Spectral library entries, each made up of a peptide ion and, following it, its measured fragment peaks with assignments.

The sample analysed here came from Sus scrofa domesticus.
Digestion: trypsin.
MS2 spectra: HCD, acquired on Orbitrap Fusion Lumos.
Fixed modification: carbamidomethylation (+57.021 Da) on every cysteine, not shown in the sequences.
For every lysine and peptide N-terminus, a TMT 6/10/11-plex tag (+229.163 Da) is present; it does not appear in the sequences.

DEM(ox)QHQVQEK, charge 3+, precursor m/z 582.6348
110.0711 <899> = immonium H | 181.5900 <470> | 181.5966 <186>
210.1233 <100> | 221.1025 <134> | 230.1697 <693> = intact tag
244.5987 <93> | 245.9661 <108> | 273.2120 <100>
287.3993 <95> | 291.9980 <94> | 319.2664 <113>
345.1980 <197> = b1 | 354.4964 <106> | 376.1379 <112>
376.2755 <510> = y1 | 388.2382 <114> | 389.1889 <122>
389.7524 <105> | 397.7029 <310> | 411.7003 <295>
420.2140 <405> | 420.6959 <132> | 421.1877 <139>
429.7020 <423> | 443.7010 <192> = b5^2 | 446.2442 <176> = a2
452.2124 <269> | 473.3275 <121> | 474.2394 <445> = b2
475.7298 <409> | 486.8087 <138> | 487.3080 <193> = y2-H2O
505.3188 <460> = y2 | 507.7293 <171> = b6^2 | 524.7959 <134>
544.7803 <399> | 546.7747 <132> | 553.8375 <98>
557.2772 <345> = b3-CH4SO | 572.2875 <166> | 574.3032 <125>
607.4550 <112> | 615.3633 <130> = y3-H2O | 616.3508 <303> = y3-NH3
619.6899 <98> | 621.2761 <139> = b3 | 633.3772 <582> = y3
657.3403 <390> | 685.3347 <999> = b4-CH4SO | 721.3386 <154> = a4
732.4443 <849> = y4 | 749.3337 <432> = b4 | 764.3856 <119>
794.4009 <169> | 822.3952 <158> = b5-CH4SO | 823.7736 <134>
843.4747 <280> = y5-NH3 | 860.5009 <209> = y5 | 1019.5532 <117>
1299.4634 <112> | 1453.6962 <148> | 1552.4645 <129>
1631.6708 <115>
P(correct): 99%

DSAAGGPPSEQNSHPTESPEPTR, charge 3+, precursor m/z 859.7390
110.0710 <318> = immonium H | 138.0546 <60> | 171.1126 <67> = internal-PT-CO
175.1184 <113> = y1 | 176.1593 <44> | 181.5908 <198>
197.1025 <50> = internal-SH-CO | 199.1072 <59> = internal-PT | 225.0976 <77> = internal-SH
230.1694 <178> = intact tag | 235.1182 <79> = internal-HP | 240.0967 <49>
254.1493 <48> | 264.1337 <73> | 287.6545 <40>
311.1813 <45> | 316.1652 <117> | 322.7898 <42>
344.6760 <68> | 345.1963 <124> = b1 | 356.1921 <177> = y3-NH3
373.2187 <263> = y3 | 385.1491 <41> | 393.2028 <65>
411.1870 <72> = internal-PPSE | 415.1810 <56> = internal-PTES | 432.2283 <88> = b2
470.7395 <41> | 471.1436 <37> | 475.2698 <66> = a3
490.2711 <37> | 503.2654 <270> = b3 | 574.3027 <210> = b4
582.2898 <42> = y5-NH3 | 599.3148 <121> = y5 | 605.3007 <50>
624.0762 <52> | 631.3244 <316> = b5 | 660.3499 <87> = a6
686.3453 <257> = y6 | 688.3453 <999> = b6 | 701.3755 <62>
762.3881 <42> | 765.8387 <42> | 782.8629 <45> = b14^2
785.3979 <73> = b7 | 796.4039 <44> | 814.5858 <40>
815.3895 <126> = y7 | 822.2730 <42> | 916.4333 <118> = y8
969.4722 <122> | 995.4760 <94> = y9-H2O | 1013.4874 <897> = y9
1046.4941 <43> | 1098.5231 <155> = b10 | 1112.0422 <38>
1113.8972 <43> | 1127.5594 <40> | 1150.5482 <97> = y10
1226.5895 <58> = b11 | 1234.2893 <43> | 1237.5807 <37> = y11
1334.5934 <40> = y12-NH3
P(correct): 99%

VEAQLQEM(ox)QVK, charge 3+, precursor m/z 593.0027
110.0712 <195> | 120.0807 <72> | 136.0755 <103>
159.0912 <48> | 175.1186 <177> | 176.1594 <57>
181.5952 <57> | 188.1593 <74> | 195.0761 <86>
197.1282 <59> | 213.0866 <46> | 229.1665 <58>
230.1698 <834> = intact tag | 241.0813 <49> | 242.1495 <41> = internal-QL
248.1801 <101> | 259.0744 <87> | 276.1007 <47> = internal-M(ox)Q
282.1806 <42> | 289.2068 <56> | 301.2069 <63>
301.2435 <70> = a1 | 316.1987 <54> | 317.2018 <233>
323.1344 <45> | 329.2383 <159> = b1 | 343.2540 <63>
359.2126 <62> | 375.2730 <59> | 376.2756 <914> = y1
386.2600 <47> | 387.1331 <38> | 388.1168 <41>
388.2755 <57> | 415.2678 <48> | 416.2705 <151>
430.2859 <57> = a2 | 458.2809 <378> = b2 | 473.3287 <69>
475.3440 <312> = y2 | 477.3232 <66> | 487.3080 <63>
489.3592 <102> | 501.3229 <46> = a3 | 510.2665 <53>
529.3182 <483> = b3 | 546.3447 <202> | 586.3756 <169> = y3-NH3
602.4427 <46> | 603.4024 <163> = y3 | 629.3815 <204> = a4
656.3747 <47> | 657.3763 <999> = b4 | 686.4396 <117> = y4-CH4SO
725.4388 <47> | 742.4653 <48> = a5 | 769.5312 <98>
770.4601 <278> = b5 | 770.5327 <174> | 797.4706 <49>
815.4816 <120> = y5-CH4SO | 870.5231 <39> = a6 | 898.5186 <91> = b6
1027.6716 <53>
P(correct): 99%